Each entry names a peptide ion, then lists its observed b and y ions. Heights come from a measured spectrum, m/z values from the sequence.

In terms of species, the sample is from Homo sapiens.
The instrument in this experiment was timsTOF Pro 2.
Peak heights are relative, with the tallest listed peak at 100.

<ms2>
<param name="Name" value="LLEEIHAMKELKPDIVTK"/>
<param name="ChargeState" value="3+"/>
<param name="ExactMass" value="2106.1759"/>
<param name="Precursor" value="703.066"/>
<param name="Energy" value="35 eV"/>
<peak_mz>400.747 403.724 457.289 485.261 597.813 672.393 686.897 735.404 755.427 800.488 811.969 824.442 876.490 880.984 913.572 941.011 997.553 1194.619 1307.703 1372.787 1435.798</peak_mz>
<y>21 37 76 77 94 60 30 44 47 52 89 20 44 45 9 100 33 25 26 9 40</y>
<label>"y7²⁺" "b7²⁺" "y8²⁺" "b4" "b10²⁺" "y6" "y12²⁺" "b6" "y13²⁺" "y7" "y14²⁺" "b14²⁺" "y15²⁺" "b15²⁺" "y8" "y16²⁺" "y17²⁺" "b10" "b11" "y12" "b12"</label>
</ms2>

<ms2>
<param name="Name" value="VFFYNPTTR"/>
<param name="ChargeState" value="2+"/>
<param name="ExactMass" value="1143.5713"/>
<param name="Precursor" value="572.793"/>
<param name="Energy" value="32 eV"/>
<peak_mz>247.144 276.167 377.214 394.213 474.267 588.310 751.373 898.442 1045.510</peak_mz>
<y>58 24 50 25 61 68 100 92 11</y>
<label>"b2" "y2" "y3" "b3" "y4" "y5" "y6" "y7" "y8"</label>
</ms2>

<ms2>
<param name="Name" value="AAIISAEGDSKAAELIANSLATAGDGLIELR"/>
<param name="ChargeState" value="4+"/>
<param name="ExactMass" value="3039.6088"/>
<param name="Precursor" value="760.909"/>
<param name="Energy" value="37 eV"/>
<peak_mz>256.166 288.203 322.211 369.250 417.246 456.282 522.272 527.319 530.330 643.414 656.361 657.830 700.435 715.386 815.462 828.410 872.484 943.521 1043.537 1044.568 1049.555 1115.605 1314.654 1315.722 1427.738 1611.859</peak_mz>
<y>88 100 29 34 82 31 31 13 82 16 86 45 45 46 57 51 72 43 12 57 18 43 34 12 27 52</y>
<label>"b3" "y2" "y5²⁺" "b4" "y3" "b5" "b11²⁺" "b6" "y4" "y5" "b7" "b14²⁺" "y6" "y14²⁺" "y7" "b9" "y8" "y9" "b11" "y10" "b22²⁺" "y11" "b14" "y13" "b15" "b17"</label>
</ms2>

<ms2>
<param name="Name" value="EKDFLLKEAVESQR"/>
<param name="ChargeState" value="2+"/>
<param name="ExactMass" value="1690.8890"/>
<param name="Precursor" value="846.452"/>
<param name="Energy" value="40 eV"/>
<peak_mz>390.210 519.252 689.358 746.408 818.400 946.495 1059.579 1172.663</peak_mz>
<y>32 57 89 86 100 54 30 38</y>
<label>"y3" "y4" "y6" "b6" "y7" "y8" "y9" "y10"</label>
</ms2>

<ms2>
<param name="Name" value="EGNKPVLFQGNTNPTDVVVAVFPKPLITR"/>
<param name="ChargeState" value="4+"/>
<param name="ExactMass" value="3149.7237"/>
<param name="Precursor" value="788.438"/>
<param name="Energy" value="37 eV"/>
<peak_mz>412.771 429.209 443.245 486.305 502.335 526.262 535.785 535.840 571.358 599.388 620.892 625.330 643.330 670.427 719.961 738.414 777.474 799.402 824.535 827.998 876.525 885.483 906.450 933.546 971.604 984.070 1013.541 1041.037 1041.091 1069.602 1070.563 1070.672 1141.709 1184.606 1240.778 1339.846 1399.696 1438.914</peak_mz>
<y>22 86 76 22 17 19 100 71 76 48 71 43 34 50 41 19 47 19 48 17 97 69 74 17 81 17 71 17 41 48 62 17 64 19 45 69 17 17</y>
<label>"y7²⁺" "b4" "b8²⁺" "y8²⁺" "y4" "b5" "b10²⁺" "y9²⁺" "y10²⁺" "y5" "y11²⁺" "b6" "b12²⁺" "y12²⁺" "y13²⁺" "b7" "y14²⁺" "b15²⁺" "y7" "y15²⁺" "y16²⁺" "b8" "b17²⁺" "y17²⁺" "y8" "y18²⁺" "b9" "b20²⁺" "y19²⁺" "y20²⁺" "b10" "y9" "y10" "b11" "y11" "y12" "b13" "y13"</label>
</ms2>